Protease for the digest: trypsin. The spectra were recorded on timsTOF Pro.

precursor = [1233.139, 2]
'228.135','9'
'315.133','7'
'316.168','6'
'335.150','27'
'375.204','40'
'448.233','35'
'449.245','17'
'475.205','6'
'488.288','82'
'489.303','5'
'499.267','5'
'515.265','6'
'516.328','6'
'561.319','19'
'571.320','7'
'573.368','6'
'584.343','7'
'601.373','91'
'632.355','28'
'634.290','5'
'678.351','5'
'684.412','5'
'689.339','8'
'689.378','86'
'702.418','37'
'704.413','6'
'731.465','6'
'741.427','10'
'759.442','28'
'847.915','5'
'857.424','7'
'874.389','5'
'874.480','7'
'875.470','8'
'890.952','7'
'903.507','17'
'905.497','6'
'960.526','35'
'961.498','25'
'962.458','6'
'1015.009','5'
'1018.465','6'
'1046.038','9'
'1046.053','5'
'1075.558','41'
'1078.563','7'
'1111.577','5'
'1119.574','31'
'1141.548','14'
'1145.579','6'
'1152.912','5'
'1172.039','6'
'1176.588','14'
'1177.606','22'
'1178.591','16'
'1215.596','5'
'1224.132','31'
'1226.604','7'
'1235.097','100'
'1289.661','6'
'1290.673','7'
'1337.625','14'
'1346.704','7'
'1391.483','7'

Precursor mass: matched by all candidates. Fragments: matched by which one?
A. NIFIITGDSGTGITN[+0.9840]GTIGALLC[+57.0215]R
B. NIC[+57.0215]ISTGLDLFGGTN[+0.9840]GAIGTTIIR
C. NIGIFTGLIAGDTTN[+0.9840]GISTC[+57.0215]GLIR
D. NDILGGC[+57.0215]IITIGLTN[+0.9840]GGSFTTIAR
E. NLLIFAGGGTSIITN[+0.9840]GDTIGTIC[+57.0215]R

A; NIFIITGDSGTGITN[+0.9840]GTIGALLC[+57.0215]R.

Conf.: 0.99
What each peak is: 228.135 -> b2 | 335.150 -> y2 | 375.204 -> b3 | 448.233 -> y3 | 488.288 -> b4 | 561.319 -> y4 | 584.343 -> b5-NH3 | 601.373 -> b5 | 632.355 -> y5 | 684.412 -> b6-H2O | 689.378 -> y6 | 702.418 -> b6 | 741.427 -> b7-H2O | 759.442 -> b7 | 874.480 -> b8 | 903.507 -> y8 | 960.526 -> y9 | 961.498 -> b9 | 1046.038 -> y21++ | 1075.558 -> y10 | 1119.574 -> b11 | 1176.588 -> b12 | 1224.132 -> parent-H2O++ | 1289.661 -> b13 | 1290.673 -> b13 isotope | 1346.704 -> y13